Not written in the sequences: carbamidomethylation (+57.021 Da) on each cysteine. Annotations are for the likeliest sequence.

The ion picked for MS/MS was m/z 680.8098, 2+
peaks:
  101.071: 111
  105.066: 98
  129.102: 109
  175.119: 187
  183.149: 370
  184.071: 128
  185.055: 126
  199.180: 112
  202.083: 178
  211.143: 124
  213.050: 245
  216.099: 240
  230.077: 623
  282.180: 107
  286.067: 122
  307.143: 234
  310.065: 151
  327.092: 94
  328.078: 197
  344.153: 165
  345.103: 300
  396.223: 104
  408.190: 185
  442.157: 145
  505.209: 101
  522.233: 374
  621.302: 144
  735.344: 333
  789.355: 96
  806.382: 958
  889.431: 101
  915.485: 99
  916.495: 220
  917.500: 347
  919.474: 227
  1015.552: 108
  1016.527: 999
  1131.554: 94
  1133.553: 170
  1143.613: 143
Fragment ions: y9 1016.527, y7 806.382, b2 230.077, y4 522.233, internal PI-CO 183.149, y6 735.344, b3 345.103, b2-NH3 213.050, internal NT 216.099, y2 307.143, y8 919.474, b3-NH3 328.078, y3 408.190, a2 202.083, b4 442.157, y5 621.302, internal PI 211.143, y1-H2O 129.102, internal PIA 282.180, internal PIAN 396.223, y4-NH3 505.209, y7-NH3 789.355, b3-H2O 327.092, y10 1131.554
Leading candidate: NDDPIANVNTCK (near certain, 99%)
Mods: only the fixed ones
Chemical formula: C54H89N17O22S
Precursor mass error: -2.8 ppm
Matched intensity: 73%
Bond coverage: 9 of 11
Taxon: Verticillium dahliae

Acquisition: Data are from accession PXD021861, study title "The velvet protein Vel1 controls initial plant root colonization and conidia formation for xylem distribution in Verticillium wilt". Organism(s): Verticillium dahliae JR2. Sample conditions: strain: JR2; material: mycelium; medium: potato dextrose medium; time: 72 h growth; extract: GFP-Trap affinity pull-down. Enzyme: trypsin. The instrument in this experiment was Q Exactive HF. Charge deconvolution was applied to those fragments whose charge was readable.